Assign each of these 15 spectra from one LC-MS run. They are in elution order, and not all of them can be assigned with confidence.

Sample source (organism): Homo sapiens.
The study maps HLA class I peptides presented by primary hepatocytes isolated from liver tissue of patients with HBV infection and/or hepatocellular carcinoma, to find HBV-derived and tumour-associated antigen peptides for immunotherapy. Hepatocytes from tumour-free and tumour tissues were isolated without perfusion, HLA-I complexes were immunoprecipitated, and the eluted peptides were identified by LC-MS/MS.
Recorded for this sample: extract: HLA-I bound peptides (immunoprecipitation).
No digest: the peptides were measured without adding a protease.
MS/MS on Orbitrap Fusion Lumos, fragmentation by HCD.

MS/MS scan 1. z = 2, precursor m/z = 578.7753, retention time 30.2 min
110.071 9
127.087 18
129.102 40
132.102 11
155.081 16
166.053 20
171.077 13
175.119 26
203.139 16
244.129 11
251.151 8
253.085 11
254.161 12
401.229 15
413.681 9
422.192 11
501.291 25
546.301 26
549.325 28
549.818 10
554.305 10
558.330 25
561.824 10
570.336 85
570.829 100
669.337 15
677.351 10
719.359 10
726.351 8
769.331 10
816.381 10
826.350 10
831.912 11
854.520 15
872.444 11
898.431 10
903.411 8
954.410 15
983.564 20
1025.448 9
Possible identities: {"IHQENM[Oxidation]GQAL": 0.90}
Peak assignments:
| m/z | ion |
|---|---|
| 203.139 | y2 |
| 954.410 | b8 |
| 132.102 | y1 |
| 769.331 | b6 |
| 826.350 | b7 |
| 1025.448 | b9 |
| 413.681 | b7^2+ |
| 110.071 | imm H |
| 251.151 | b2 |

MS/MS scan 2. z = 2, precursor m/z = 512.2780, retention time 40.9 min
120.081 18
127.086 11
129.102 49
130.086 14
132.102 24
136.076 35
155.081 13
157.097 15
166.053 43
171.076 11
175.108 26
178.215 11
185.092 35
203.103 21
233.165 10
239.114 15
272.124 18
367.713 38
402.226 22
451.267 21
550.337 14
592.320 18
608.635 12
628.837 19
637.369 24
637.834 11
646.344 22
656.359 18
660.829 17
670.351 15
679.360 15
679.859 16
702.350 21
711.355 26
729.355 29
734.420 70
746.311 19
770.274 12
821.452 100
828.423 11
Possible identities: {"TTSPSVIYR": 0.99}
Peak assignments:
| m/z | ion |
|---|---|
| 821.452 | y7 |
| 734.420 | y6 |
| 367.713 | y6^2+ |
| 136.076 | imm Y |
| 185.092 | b2-18 |
| 175.108 | a2 |
| 637.369 | y5 |
| 402.226 | y7-18^2+ |
| 203.103 | b2 |
| 451.267 | y3 |
| 272.124 | b3-18 |
| 550.337 | y4 |

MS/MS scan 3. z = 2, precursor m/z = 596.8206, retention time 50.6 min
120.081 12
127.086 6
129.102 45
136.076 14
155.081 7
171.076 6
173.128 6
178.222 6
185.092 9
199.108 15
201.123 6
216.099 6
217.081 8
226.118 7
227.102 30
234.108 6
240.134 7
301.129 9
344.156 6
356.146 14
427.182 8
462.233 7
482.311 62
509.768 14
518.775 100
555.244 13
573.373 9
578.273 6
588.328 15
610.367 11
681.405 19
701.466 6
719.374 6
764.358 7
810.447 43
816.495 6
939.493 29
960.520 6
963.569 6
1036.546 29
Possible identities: {"GVPEEAQPPRL": 0.99}
Peak assignments:
| m/z | ion |
|---|---|
| 518.775 | y9^2+ |
| 482.311 | y4 |
| 129.102 | a2 |
| 810.447 | y7 |
| 227.102 | internal-PE |
| 1036.546 | y9 |
| 939.493 | y8 |
| 681.405 | y6 |
| 199.108 | internal-PE-28 |
| 356.146 | internal-PEE |
| 509.768 | y9-18^2+ |
| 555.244 | internal-PEEAQ |
| 610.367 | y5 |
| 427.182 | internal-PEEA |
| 226.118 | internal-QP |

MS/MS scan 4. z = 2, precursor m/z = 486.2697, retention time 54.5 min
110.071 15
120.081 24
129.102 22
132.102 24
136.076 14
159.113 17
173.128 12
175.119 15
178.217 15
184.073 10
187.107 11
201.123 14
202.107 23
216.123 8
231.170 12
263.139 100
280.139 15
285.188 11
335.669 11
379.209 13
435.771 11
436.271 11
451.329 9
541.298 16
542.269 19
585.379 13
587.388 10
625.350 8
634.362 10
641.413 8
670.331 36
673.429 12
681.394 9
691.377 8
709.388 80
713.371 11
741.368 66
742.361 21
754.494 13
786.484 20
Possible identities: {"AHAVYQAVL": 0.99}
Peak assignments:
| m/z | ion |
|---|---|
| 741.368 | b7 |
| 670.331 | b6 |
| 132.102 | y1 |
| 542.269 | b5 |
| 280.139 | b3 |
| 110.071 | imm H |
| 136.076 | imm Y |
| 379.209 | b4 |
| 231.170 | y2 |
| 335.669 | b6^2+ |
| 713.371 | a7 |

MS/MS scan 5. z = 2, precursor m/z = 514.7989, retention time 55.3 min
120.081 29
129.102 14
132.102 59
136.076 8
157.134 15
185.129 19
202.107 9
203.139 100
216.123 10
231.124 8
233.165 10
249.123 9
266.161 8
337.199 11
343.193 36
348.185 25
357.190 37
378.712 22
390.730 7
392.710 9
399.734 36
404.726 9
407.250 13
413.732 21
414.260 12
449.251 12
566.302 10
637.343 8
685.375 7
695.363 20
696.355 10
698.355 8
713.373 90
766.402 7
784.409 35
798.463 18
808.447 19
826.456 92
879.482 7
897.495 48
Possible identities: {"KHAQTFLAL": 0.60, "KHAQTFIAL": 0.35}
Mass alone cannot separate the I and L versions.
Peak assignments (best match):
| m/z | ion |
|---|---|
| 203.139 | y2 |
| 826.456 | b7 |
| 713.373 | b6 |
| 132.102 | y1 |
| 897.495 | b8 |
| 357.190 | b6^2+ |
| 120.081 | imm F |
| 348.185 | b6-18^2+ |
| 413.732 | b7^2+ |
| 695.363 | b6-18 |
| 185.129 | y2-18 |
| 808.447 | b7-18 |
| 798.463 | a7 |
| 449.251 | b8^2+ |
| 337.199 | b3 |
| 566.302 | b5 |
| 249.123 | internal-TF |
| 404.726 | b7-18^2+ |
| 266.161 | b2 |
| 879.482 | b8-18 |
| 685.375 | a6 |

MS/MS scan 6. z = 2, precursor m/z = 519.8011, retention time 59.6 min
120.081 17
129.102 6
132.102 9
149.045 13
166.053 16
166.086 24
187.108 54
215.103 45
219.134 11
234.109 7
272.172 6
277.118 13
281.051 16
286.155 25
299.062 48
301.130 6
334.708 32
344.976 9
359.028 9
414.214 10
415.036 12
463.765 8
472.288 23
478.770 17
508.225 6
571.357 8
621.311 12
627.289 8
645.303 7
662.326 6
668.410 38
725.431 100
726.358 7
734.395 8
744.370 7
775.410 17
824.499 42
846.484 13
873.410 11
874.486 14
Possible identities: {"DVVGPVSLPR": 0.99}
Peak assignments:
| m/z | ion |
|---|---|
| 725.431 | y7 |
| 187.108 | a2 |
| 215.103 | b2 |
| 824.499 | y8 |
| 668.410 | y6 |
| 334.708 | y6^2+ |
| 472.288 | y4 |
| 571.357 | y5 |
| 272.172 | y2 |

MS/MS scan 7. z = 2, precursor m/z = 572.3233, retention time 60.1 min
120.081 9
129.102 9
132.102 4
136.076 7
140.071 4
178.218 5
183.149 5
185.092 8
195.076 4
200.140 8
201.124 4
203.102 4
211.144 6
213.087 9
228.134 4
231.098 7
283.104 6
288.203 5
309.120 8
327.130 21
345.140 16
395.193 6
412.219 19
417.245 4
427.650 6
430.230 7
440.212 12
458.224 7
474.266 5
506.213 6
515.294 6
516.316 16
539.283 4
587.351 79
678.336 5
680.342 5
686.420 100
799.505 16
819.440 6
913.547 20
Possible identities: {"ETNIVAVERI": 0.75, "ETNIVAVERL": 0.25}
Mass alone cannot separate the I and L versions.
Peak assignments (best match):
| m/z | ion |
|---|---|
| 686.420 | y6 |
| 587.351 | y5 |
| 327.130 | b3-18 |
| 913.547 | y8 |
| 345.140 | b3 |
| 516.316 | y4 |
| 799.505 | y7 |
| 440.212 | b4-18 |
| 213.087 | b2-18 |
| 200.140 | internal-NI-28 |
| 458.224 | b4 |
| 231.098 | b2 |
| 430.230 | a4 |
| 288.203 | y2 |
| 417.245 | y3 |
| 132.102 | y1 |
| 203.102 | a2 |
| 228.134 | internal-NI |
| 539.283 | b5-18 |

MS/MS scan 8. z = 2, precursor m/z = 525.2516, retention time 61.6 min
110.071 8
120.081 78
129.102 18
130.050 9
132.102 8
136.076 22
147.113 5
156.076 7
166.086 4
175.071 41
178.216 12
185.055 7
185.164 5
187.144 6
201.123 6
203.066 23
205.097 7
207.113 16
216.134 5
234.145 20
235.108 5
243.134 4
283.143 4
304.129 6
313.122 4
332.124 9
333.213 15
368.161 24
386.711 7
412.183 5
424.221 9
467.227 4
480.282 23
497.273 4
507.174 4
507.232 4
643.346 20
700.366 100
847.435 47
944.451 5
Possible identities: {"DSFGYFVSK": 0.99}
Peak assignments:
| m/z | ion |
|---|---|
| 700.366 | y6 |
| 120.081 | imm F |
| 847.435 | y7 |
| 175.071 | a2 |
| 368.161 | internal-FGY |
| 480.282 | y4 |
| 203.066 | b2 |
| 136.076 | imm Y |
| 234.145 | y2 |
| 643.346 | y5 |
| 129.102 | y1-18 |
| 207.113 | internal-SF-28 |
| 333.213 | y3 |
| 332.124 | b3-18 |
| 424.221 | y7^2+ |
| 205.097 | internal-FG |
| 185.055 | b2-18 |
| 147.113 | y1 |
| 235.108 | internal-SF |
| 216.134 | y2-18 |
| 467.227 | internal-GYFV |

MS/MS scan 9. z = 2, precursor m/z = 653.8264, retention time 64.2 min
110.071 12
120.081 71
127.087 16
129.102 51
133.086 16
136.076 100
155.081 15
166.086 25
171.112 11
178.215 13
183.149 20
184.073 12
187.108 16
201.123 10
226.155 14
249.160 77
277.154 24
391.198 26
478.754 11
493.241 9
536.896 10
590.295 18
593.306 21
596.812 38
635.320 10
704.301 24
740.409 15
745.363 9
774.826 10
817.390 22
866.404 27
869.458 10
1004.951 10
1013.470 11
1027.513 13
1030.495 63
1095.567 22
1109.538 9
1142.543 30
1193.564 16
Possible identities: {"LYNVLHEGTNF": 0.99}
Peak assignments:
| m/z | ion |
|---|---|
| 136.076 | imm Y |
| 249.160 | a2 |
| 120.081 | imm F |
| 1030.495 | y9 |
| 391.198 | b3 |
| 166.086 | y1 |
| 704.301 | y6 |
| 277.154 | b2 |
| 817.390 | y7 |
| 1193.564 | y10 |
| 740.409 | b6 |
| 1027.513 | b9 |
| 110.071 | imm H |
| 1013.470 | y9-17 |
| 869.458 | b7 |

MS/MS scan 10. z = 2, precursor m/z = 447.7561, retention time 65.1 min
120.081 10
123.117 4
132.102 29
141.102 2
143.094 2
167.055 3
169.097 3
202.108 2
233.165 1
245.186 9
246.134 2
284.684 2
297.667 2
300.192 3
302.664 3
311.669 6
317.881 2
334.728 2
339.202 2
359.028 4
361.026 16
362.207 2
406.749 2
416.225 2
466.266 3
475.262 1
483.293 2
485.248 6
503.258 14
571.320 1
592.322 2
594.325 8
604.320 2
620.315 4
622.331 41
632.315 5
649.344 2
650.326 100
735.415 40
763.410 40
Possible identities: {"SRATSFLL": 0.98}
Peak assignments:
| m/z | ion |
|---|---|
| 650.326 | b6 |
| 622.331 | a6 |
| 735.415 | a7 |
| 763.410 | b7 |
| 132.102 | y1 |
| 503.258 | b5 |
| 120.081 | imm F |
| 245.186 | y2 |
| 485.248 | b5-18 |
| 632.315 | b6-18 |
| 416.225 | b4 |
| 475.262 | a5 |

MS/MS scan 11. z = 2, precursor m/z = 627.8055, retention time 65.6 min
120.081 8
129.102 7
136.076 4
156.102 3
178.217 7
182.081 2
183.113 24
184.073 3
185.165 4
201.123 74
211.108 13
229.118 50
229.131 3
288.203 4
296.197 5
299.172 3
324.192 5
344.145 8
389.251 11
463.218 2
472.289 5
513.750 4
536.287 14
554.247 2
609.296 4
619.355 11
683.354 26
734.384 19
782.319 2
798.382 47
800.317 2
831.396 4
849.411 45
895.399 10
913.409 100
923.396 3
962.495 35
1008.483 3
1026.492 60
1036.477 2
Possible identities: {"EVIDDFM[Oxidation]TRL": 0.99}
Peak assignments:
| m/z | ion |
|---|---|
| 913.409 | y7 |
| 201.123 | a2 |
| 1026.492 | y8 |
| 229.118 | b2 |
| 798.382 | y6 |
| 849.411 | y7-64 |
| 962.495 | y8-64 |
| 683.354 | y5 |
| 734.384 | y6-64 |
| 536.287 | y4 |
| 211.108 | b2-18 |
| 619.355 | y5-64 |
| 389.251 | y3 |
| 895.399 | y7-18 |
| 120.081 | imm F |
| 344.145 | internal-IDD |
| 324.192 | b3-18 |
| 472.289 | y4-64 |
| 513.750 | y8^2+ |
| 288.203 | y2 |
| 1008.483 | y8-18 |
| 554.247 | b5-18 |

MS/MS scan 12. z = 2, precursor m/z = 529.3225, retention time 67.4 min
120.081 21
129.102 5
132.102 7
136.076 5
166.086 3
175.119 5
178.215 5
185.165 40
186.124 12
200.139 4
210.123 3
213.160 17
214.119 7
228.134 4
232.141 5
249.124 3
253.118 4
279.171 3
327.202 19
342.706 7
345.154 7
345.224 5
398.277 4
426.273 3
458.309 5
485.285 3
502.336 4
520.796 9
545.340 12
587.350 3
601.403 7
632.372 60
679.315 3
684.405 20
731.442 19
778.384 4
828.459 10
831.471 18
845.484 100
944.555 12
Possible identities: {"IVNVSSILGR": 0.99}
Peak assignments:
| m/z | ion |
|---|---|
| 845.484 | y8 |
| 632.372 | y6 |
| 185.165 | a2 |
| 327.202 | b3 |
| 731.442 | y7 |
| 213.160 | b2 |
| 186.124 | internal-VN-28 |
| 545.340 | y5 |
| 944.555 | y9 |
| 828.459 | y8-17 |
| 214.119 | internal-VN |
| 175.119 | y1 |
| 345.224 | y3 |
| 458.309 | y4 |
| 232.141 | y2 |
| 398.277 | a4 |
| 426.273 | b4 |

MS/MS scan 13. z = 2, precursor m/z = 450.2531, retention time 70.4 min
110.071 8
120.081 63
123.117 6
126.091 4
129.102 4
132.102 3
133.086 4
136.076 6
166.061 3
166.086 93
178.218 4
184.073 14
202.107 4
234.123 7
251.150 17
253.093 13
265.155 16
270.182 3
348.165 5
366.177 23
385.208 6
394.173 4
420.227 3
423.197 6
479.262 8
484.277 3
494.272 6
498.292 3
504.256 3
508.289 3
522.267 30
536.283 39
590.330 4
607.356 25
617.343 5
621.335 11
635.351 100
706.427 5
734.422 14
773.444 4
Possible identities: {"IHDLGVVF": 0.99}
Peak assignments:
| m/z | ion |
|---|---|
| 635.351 | b6 |
| 166.086 | y1 |
| 120.081 | imm F |
| 536.283 | b5 |
| 607.356 | a6 |
| 366.177 | b3 |
| 251.150 | b2 |
| 265.155 | y2 |
| 734.422 | b7 |
| 253.093 | internal-HD |
| 110.071 | imm H |
| 479.262 | b4 |
| 385.208 | internal-DLGV |
| 423.197 | internal-HDLG |
| 706.427 | a7 |
| 348.165 | b3-18 |
| 617.343 | b6-18 |
| 508.289 | a5 |
| 270.182 | internal-LGV |

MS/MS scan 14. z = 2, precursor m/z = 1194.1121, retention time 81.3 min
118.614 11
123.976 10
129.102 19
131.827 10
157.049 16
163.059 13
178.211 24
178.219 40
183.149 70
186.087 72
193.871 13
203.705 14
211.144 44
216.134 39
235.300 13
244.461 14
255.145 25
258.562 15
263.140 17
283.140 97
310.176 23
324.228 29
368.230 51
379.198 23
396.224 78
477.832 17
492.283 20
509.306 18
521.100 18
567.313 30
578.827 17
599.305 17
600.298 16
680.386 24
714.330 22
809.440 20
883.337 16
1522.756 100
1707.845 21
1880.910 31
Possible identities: {"ANPIIGNGGAPDTTALDELGLSKY": 0.90}
Peak assignments:
| m/z | ion |
|---|---|
| 1522.756 | y14 |
| 283.140 | b3 |
| 396.224 | b4 |
| 186.087 | b2 |
| 183.149 | internal-PI-28 |
| 368.230 | a4 |
| 211.144 | internal-PI |
| 216.134 | internal-SK |
| 567.313 | y5 |
| 324.228 | internal-PII |
| 255.145 | a3 |
| 379.198 | b4-17 |
| 310.176 | y2 |
| 809.440 | y7 |
| 492.283 | b5-17 |
| 509.306 | b5 |
| 599.305 | internal-PDTTAL |

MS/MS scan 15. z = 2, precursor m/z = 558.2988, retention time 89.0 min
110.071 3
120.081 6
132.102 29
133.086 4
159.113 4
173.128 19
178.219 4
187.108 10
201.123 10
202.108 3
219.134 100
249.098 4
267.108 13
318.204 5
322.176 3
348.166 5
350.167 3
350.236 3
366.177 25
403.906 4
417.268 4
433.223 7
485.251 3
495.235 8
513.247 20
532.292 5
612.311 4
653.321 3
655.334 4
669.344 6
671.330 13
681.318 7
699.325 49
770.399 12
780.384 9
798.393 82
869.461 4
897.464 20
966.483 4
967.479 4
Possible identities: {"EHVFWVVSL": 0.99}
Peak assignments:
| m/z | ion |
|---|---|
| 219.134 | y2 |
| 798.393 | b6 |
| 699.325 | b5 |
| 132.102 | y1 |
| 366.177 | b3 |
| 513.247 | b4 |
| 897.464 | b7 |
| 671.330 | a5 |
| 267.108 | b2 |
| 770.399 | a6 |
| 201.123 | y2-18 |
| 187.108 | internal-VS |
| 780.384 | b6-18 |
| 495.235 | b4-18 |
| 681.318 | b5-18 |
| 433.223 | internal-VFW |
| 120.081 | imm F |
| 318.204 | y3 |
| 348.166 | b3-18 |
| 532.292 | internal-VFWV |
| 967.479 | b8-18 iso1 |
| 159.113 | internal-VS-28 |
| 249.098 | b2-18 |
| 869.461 | a7 |
| 417.268 | y4 |
| 966.483 | b8-18 |
| 485.251 | a4 |
| 110.071 | imm H |
| 350.167 | b5^2+ |